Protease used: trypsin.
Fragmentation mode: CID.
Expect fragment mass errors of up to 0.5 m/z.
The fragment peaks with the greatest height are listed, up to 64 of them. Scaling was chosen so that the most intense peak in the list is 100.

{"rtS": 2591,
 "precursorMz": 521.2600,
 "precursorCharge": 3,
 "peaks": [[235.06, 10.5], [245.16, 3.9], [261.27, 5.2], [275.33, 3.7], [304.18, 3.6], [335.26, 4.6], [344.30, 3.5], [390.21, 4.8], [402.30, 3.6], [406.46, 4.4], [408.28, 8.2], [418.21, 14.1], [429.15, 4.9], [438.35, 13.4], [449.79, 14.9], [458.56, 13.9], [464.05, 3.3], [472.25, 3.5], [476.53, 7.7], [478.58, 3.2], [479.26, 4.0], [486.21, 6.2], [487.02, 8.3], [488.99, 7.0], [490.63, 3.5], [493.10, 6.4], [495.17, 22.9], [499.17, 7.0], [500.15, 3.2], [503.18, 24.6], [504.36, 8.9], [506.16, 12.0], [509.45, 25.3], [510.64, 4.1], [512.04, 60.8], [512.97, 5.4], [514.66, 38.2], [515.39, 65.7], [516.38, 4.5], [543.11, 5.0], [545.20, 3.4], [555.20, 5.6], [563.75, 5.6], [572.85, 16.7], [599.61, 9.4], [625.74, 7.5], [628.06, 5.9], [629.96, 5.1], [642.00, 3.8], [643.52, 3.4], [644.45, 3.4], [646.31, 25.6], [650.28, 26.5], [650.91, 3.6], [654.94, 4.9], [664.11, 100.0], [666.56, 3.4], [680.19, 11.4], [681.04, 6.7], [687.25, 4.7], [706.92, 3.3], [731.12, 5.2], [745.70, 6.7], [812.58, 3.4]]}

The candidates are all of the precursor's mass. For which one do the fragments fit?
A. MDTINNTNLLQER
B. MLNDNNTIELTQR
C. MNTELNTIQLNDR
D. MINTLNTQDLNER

Pick D, MINTLNTQDLNER. Count of matched b and y ions: 2 for A, 3 for B, 2 for C and 8 for D.

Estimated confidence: 99%
Fragment ions:
  245.16 b2
  304.18 y2
  418.21 y3
  438.35 y7 2+
  449.79 b8-H2O 2+
  458.56 b8 2+
  495.17 y8 2+
  515.39 precursor-H2O 3+
  572.85 b10 2+
  646.31 y5
  650.28 y11-H2O 2+
  687.25 b6